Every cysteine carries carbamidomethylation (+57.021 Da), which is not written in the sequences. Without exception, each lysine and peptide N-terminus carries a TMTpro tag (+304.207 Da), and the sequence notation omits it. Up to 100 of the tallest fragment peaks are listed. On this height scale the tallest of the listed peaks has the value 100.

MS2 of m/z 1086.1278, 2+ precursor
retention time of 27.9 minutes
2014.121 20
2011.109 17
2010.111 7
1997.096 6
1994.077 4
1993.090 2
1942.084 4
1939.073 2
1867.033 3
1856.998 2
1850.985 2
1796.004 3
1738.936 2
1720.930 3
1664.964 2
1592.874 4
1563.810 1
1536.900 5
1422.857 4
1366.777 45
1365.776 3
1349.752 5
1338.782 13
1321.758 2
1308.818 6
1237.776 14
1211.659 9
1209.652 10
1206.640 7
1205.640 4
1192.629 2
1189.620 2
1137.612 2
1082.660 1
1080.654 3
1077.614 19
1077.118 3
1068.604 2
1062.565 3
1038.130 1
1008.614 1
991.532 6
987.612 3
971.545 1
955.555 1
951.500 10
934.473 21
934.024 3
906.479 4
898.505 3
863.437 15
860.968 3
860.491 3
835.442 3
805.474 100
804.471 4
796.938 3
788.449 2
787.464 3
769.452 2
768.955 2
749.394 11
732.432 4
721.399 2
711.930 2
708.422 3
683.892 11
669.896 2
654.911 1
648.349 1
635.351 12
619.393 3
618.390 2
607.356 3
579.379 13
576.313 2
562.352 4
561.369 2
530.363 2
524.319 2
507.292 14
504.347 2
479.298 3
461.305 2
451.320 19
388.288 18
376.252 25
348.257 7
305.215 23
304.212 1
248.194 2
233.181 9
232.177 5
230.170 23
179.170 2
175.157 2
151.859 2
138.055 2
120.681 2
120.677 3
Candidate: AMQNNAKPEQK
Est. probability: 99%
Close rivals: -
Modifications: only the fixed ones
Intensity explained: 66%
Taxon: Homo sapiens
Assignments: {"805.474": "y4", "1366.777": "b7", "376.252": "b1", "305.215": "cleaved tag", "934.473": "b6", "1077.614": "precursor-NH3^2", "451.320": "y1", "863.437": "b5", "507.292": "b2", "1237.776": "y5", "1338.782": "a7", "579.379": "y2", "635.351": "b3", "683.892": "b7^2", "749.394": "b4", "348.257": "a1", "1308.818": "y6", "1349.752": "b7-NH3", "1536.900": "y8", "732.432": "internal NNAK", "1592.874": "b9", "1422.857": "y7", "562.352": "y2-NH3", "906.479": "a6", "1796.004": "y10", "787.464": "y4-H2O", "708.422": "y3", "1720.930": "b10", "1077.118": "precursor-H2O^2", "898.505": "y10^2", "835.442": "a5", "619.393": "y5^2", "479.298": "a2", "607.356": "a3", "860.968": "b10^2", "796.938": "b9^2", "504.347": "internal AK", "618.390": "internal NAK", "788.449": "y4-NH3", "769.452": "y8^2 M+1", "721.399": "a4", "768.955": "y8^2", "1664.964": "y9", "561.369": "y2-H2O", "711.930": "y7^2", "530.363": "internal KP", "654.911": "y6^2"}

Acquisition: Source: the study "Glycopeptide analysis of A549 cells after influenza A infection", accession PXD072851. Cells lysed in strong lysis buffer, trypsin digestion, TMT labelling, glycopeptide enrichment with phenylboronic acid beads (glyco proteome), off-line pre-fractionation, nano-LC-MS/MS on Orbitrap (Q Exactive Plus / Exploris 480). Recorded for this sample: organism: Homo sapiens; influenza A virus; strain: A549; material: cells; fraction: F14. Proteins were proteolysed with trypsin. Dissociation method: HCD.